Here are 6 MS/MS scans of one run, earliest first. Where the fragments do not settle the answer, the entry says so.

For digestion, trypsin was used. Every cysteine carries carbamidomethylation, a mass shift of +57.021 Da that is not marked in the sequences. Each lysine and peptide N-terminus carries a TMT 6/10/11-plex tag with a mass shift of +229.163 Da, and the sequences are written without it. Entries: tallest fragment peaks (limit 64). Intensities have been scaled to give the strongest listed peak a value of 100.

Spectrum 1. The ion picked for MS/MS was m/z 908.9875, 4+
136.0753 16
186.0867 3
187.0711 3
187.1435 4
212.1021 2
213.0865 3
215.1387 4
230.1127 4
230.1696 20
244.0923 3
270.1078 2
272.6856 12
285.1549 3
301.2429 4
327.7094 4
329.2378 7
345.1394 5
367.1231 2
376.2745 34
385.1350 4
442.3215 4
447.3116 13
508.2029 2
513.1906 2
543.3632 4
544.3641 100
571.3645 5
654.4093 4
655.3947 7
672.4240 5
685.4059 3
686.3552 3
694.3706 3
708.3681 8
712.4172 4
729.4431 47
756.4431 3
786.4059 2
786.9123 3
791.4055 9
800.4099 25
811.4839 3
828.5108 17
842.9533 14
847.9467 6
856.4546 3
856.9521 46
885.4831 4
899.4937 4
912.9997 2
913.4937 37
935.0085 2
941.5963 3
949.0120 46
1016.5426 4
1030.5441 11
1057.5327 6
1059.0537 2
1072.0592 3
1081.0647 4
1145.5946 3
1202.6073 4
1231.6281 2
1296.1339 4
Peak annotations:
376.2745 → y1 +K
447.3116 → y2 +A
544.3641 → y3 +P
272.6856 → y3++
672.4240 → y4 +Q
729.4431 → y5 +G
828.5108 → y6 +V
941.5963 → y7 +L
329.2378 → b1 +V
442.3215 → b2 +L
571.3645 → b3 +E
685.4059 → b4 +N
756.4431 → b5 +A
885.4831 → b6 +E
1057.5327 → b8 +GD
708.3681 → b11++ +RTT
800.4099 → b13++ +PS
856.9521 → b14++ +I
913.4937 → b15++ +I
949.0120 → b16++ +A
1030.5441 → b17++ +Y
1081.0647 → b18++ +T
1202.6073 → b20++ +QD
654.4093 → y4-H2O
655.3947 → y4-NH3
712.4172 → y5-NH3
811.4839 → y6-NH3
791.4055 → b13-H2O++
847.9467 → b14-H2O++
1072.0592 → b18-H2O++
301.2429 → a1
543.3632 → a3
186.0867 → int NA
187.0711 → int EG
187.1435 → int TL-CO
212.1021 → int TQ-H2O
215.1387 → int TL
230.1127 → int TQ
244.0923 → int EN
285.1549 → int VGQ
345.1394 → int TQD
508.2029 → int YTQD
136.0753 → imm Y
230.1696 → intact tag
Candidates, best first:
1) VLENAEGDRTTPSIIAYTQDGETLVGQPAK selected as M+1 [98%]

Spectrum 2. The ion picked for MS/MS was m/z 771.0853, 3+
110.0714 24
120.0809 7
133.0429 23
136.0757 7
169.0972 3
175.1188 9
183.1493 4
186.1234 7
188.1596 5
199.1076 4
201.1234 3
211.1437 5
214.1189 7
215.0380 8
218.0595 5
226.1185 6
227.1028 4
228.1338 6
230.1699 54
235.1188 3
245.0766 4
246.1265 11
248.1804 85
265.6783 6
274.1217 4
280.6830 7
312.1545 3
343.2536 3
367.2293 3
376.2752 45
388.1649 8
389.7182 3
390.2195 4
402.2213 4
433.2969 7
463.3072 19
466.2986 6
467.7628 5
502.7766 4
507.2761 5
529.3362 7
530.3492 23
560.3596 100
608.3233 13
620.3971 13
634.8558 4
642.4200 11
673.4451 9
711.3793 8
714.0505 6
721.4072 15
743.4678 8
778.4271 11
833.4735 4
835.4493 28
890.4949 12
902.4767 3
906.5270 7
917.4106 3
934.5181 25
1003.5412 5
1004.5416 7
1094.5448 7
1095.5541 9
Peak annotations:
376.2752 → y1 +K
463.3072 → y2 +S
560.3596 → y3 +P
280.6830 → y3++
673.4451 → y4 +I
833.4735 → y5 +C
890.4949 → y6 +G
902.4767 → y15++
507.2761 → b2 +YN
608.3233 → b3 +T
721.4072 → b4 +L
778.4271 → b5 +G
835.4493 → b6 +G
934.5181 → b7 +V
1094.5448 → b8 +C
906.5270 → a7
183.1493 → int IP-CO
186.1234 → int NV-CO
211.1437 → int IP
214.1189 → int NV
218.0595 → int GC
228.1338 → int LN
246.1265 → int CL-CO
274.1217 → int CL
388.1649 → int CLN
133.0429 → imm C(cam)
136.0757 → imm Y
230.1699 → intact tag
1095.5541 → b8 isotope
Candidates, best first:
1) YNTLGGVCLNVGCIPSK selected as M+1 [98%]

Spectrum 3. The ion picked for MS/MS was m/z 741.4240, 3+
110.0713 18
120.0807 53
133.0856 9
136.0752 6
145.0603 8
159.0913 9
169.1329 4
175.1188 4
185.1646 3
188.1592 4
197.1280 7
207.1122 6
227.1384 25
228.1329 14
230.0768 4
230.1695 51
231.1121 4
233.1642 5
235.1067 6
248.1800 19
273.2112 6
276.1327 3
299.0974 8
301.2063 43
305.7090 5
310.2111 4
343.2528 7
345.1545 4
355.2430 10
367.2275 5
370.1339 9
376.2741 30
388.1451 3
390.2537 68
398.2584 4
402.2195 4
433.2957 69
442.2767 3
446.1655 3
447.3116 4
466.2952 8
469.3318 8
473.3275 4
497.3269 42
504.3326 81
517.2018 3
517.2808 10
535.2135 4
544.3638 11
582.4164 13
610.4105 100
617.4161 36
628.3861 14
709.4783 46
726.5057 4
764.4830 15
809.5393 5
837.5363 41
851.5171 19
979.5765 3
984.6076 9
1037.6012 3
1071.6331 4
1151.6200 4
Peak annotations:
376.2741 → y1 +K
433.2957 → y2 +G
504.3326 → y3 +A
617.4161 → y4 +I
764.4830 → y5 +F
851.5171 → y6 +S
979.5765 → y8 +GA
1151.6200 → y10 +N[Deamidated]G
301.2063 → b1 +A
398.2584 → b2 +P
497.3269 → b3 +V
610.4105 → b4 +I
709.4783 → b5 +V
837.5363 → b6 +Q
984.6076 → b7 +F
1071.6331 → b8 +S
273.2112 → a1
469.3318 → a3
582.4164 → a4
809.5393 → a6
169.1329 → int PV-CO
197.1280 → int PV
207.1122 → int FS-CO
228.1329 → int VQ
230.0768 → int N[Deamidated]GG
235.1067 → int FS
276.1327 → int QF
310.2111 → int PVI
120.0807 → imm F
230.1695 → intact tag
Candidates, best first:
1) APVIVQFSN[Deamidated]GGASFIAGK [90%]

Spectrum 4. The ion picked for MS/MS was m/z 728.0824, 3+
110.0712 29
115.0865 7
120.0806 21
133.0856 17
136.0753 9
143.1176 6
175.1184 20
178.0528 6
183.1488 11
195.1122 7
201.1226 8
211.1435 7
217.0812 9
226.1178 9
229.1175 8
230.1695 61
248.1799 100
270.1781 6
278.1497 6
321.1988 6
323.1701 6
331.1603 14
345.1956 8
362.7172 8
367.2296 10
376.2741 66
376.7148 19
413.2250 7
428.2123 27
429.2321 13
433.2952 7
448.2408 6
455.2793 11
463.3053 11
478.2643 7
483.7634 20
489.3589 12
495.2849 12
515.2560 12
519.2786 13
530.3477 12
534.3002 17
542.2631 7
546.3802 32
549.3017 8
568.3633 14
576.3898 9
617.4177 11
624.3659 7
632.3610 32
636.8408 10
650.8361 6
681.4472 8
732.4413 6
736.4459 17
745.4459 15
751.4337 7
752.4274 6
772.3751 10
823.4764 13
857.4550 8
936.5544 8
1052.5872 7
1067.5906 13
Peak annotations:
175.1184 → y1 +R
413.2250 → y3 +TH
736.4459 → y6 +PII
823.4764 → y7 +S
936.5544 → y8 +L
448.2408 → b2 +M[Oxidation]A
519.2786 → b3 +A
632.3610 → b4 +L
745.4459 → b5 +I
455.2793 → b3-CH4SO
568.3633 → b4-CH4SO
681.4472 → b5-CH4SO
110.0712 → imm H
230.1695 → intact tag
Candidates, best first:
1) M[Oxidation]AALIQSGLDLSPIITHR selected as M+1 [99%]

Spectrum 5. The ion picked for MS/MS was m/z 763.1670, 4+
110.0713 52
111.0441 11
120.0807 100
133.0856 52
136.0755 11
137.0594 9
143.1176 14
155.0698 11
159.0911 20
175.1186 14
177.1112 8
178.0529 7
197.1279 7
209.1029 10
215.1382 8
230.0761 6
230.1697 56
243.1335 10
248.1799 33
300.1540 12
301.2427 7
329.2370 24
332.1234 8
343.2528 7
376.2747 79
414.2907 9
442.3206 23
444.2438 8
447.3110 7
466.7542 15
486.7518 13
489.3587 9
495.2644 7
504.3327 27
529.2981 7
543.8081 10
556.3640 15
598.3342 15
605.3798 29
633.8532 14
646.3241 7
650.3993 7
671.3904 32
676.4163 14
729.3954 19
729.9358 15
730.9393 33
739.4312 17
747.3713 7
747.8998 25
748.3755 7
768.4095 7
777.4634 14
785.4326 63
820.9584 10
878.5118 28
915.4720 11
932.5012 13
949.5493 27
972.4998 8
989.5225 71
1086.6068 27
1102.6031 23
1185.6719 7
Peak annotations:
376.2747 → y1 +K
504.3327 → y2 +Q
605.3798 → y3 +T
676.4163 → y4 +A
777.4634 → y5 +T
878.5118 → y6 +T
949.5493 → y7 +A
1086.6068 → y8 +H
543.8081 → y8++
1185.6719 → y9 +V
329.2370 → b1 +V
442.3206 → b2 +I
556.3640 → b3 +N
671.3904 → b4 +D
785.4326 → b5 +N
932.5012 → b6 +F
989.5225 → b7 +G
1102.6031 → b8 +I
768.4095 → b5-NH3
915.4720 → b6-NH3
972.4998 → b7-NH3
301.2427 → a1
209.1029 → int HA
215.1382 → int IE-CO
230.0761 → int ND
243.1335 → int IE
300.1540 → int IEG
110.0713 → imm H
120.0807 → imm F
230.1697 → intact tag
Candidates, best first:
1) VINDNFGIIEGLM[Oxidation]TTVHATTATQK selected as M+1 [99%]

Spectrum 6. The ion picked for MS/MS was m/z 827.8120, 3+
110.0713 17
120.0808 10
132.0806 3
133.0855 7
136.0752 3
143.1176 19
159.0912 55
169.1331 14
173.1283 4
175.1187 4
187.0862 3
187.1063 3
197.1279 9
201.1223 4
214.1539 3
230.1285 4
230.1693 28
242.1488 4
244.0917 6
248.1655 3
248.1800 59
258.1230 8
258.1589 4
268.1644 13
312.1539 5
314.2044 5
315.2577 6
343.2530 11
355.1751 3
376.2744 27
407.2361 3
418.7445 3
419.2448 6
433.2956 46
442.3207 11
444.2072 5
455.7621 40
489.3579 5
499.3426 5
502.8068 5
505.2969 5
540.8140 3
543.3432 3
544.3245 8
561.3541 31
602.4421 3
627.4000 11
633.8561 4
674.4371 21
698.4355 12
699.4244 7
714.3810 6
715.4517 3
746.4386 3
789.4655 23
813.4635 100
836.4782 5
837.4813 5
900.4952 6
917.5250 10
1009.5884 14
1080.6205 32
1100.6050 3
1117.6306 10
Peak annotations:
376.2744 → y1 +K
489.3579 → y2 +I
602.4421 → y3 +L
343.2530 → b1 +I
699.4244 → b4 +QVE
836.4782 → b5 +H
418.7445 → b5++
315.2577 → a1
110.0713 → imm H
230.1693 → intact tag
419.2448 → b5++ isotope
837.4813 → b5 isotope
Candidates, best first:
1) IQVEHPVTEMITGVDLIK selected as M+1 [50%]